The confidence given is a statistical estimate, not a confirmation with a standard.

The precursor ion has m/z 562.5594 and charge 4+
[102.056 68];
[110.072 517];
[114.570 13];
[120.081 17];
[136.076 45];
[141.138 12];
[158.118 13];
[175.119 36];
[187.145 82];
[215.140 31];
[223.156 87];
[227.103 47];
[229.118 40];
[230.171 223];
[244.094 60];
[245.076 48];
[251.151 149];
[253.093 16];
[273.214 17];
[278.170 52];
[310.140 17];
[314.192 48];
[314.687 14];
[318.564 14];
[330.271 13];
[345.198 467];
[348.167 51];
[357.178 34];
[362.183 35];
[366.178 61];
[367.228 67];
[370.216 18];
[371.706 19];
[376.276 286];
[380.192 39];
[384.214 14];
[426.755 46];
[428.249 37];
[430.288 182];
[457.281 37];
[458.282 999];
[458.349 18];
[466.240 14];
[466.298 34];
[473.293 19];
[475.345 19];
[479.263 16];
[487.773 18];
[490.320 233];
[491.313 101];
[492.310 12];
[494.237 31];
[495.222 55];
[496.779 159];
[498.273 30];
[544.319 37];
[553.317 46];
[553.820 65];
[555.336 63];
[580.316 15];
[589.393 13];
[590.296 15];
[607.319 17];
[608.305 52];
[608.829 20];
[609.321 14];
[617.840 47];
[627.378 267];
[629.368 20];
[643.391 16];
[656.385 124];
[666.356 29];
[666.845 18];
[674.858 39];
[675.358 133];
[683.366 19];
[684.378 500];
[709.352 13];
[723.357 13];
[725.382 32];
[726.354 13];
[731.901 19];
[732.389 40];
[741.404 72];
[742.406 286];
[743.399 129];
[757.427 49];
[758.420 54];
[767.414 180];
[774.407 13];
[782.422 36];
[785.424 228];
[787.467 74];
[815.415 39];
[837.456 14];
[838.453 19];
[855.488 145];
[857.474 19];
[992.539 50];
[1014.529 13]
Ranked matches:
1. (+229.16)-DLPETLN(+0.98)ELHLDHNK(+229.16) [95%]
Mods: a TMT 6/10/11-plex tag on the N-terminus, deamidation on N7 and a TMT 6/10/11-plex tag on K15
Calculated mass: 2246.1949 Da
Mass error: +6.1 ppm
Intensity explained: 79%
Bond coverage: 14 of 14
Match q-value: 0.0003
Protein match: Biglycan (BGN, P21810)
Location: 226-240
Observed mass: 2246.208 Da
Interpreted peaks: {"imm. E": 102.056, "imm. H": 110.072, "internal-TL-CO": 187.145, "internal-TL": 215.140, "internal-LH-CO": 223.156, "internal-PE": 227.103, "internal-LN(+0.98)": 229.118, "whole tag": 230.171, "internal-N(+0.98)E": 245.076, "internal-LH": 251.151, "internal-DH": 253.093, "y3(2+)": 314.192, "b1": 345.198, "internal-ELH-H2O": 362.183, "internal-HLD": 366.178, "y4(2+)": 371.706, "y1": 376.276, "internal-ELH": 380.192, "y5(2+)": 428.249, "a2": 430.288, "b2": 458.282, "y2-NH3": 473.293, "internal-LHLD": 479.263, "y6-H2O(2+)": 487.773, "y2": 490.320, "internal-N(+0.98)ELH": 495.222, "y6(2+)": 496.779, "y7-H2O(2+)": 544.319, "y7(2+)": 553.317, "b3": 555.336, "y8-H2O(2+)": 608.829, "y8-NH3(2+)": 609.321, "y8(2+)": 617.840, "y3": 627.378, "a4": 656.385, "y9-NH3(2+)": 666.845, "y9(2+)": 675.358, "b4": 684.378, "y4-NH3": 725.382, "y10(2+)": 731.901, "y4": 742.406, "a5": 757.427, "b5-H2O": 767.414, "y11(2+)": 782.422, "b5": 785.424, "y5": 855.488, "y6": 992.539}

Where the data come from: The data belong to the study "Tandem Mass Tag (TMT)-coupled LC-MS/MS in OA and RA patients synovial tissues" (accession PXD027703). The sample is from Homo sapiens. Sample details: run type: fraction series; material: synovial tissue; mixed groups: rheumatoid arthritis pools and osteoarthritis pools; extract: high pH reversed-phase peptide fraction. Protease used: trypsin. Peptides were fragmented with HCD and the spectra were recorded on Q Exactive.